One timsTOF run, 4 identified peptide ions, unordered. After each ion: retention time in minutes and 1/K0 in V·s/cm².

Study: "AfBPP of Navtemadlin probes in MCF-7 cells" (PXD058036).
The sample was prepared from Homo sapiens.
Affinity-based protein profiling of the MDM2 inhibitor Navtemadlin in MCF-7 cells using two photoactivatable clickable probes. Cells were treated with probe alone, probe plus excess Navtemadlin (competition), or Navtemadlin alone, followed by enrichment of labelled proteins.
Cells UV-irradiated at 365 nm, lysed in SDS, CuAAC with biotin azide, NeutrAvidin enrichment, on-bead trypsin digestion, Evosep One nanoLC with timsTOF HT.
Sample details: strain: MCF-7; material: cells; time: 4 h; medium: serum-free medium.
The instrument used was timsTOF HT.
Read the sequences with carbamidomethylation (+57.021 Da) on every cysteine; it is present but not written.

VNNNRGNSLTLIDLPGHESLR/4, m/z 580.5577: 11.7 min, 1/K0 0.903
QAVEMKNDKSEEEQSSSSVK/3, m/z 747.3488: 3.4 min, 1/K0 0.874
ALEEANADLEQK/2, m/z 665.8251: 6.4 min, 1/K0 0.945
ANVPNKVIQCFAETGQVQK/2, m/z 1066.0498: 11.6 min, 1/K0 1.246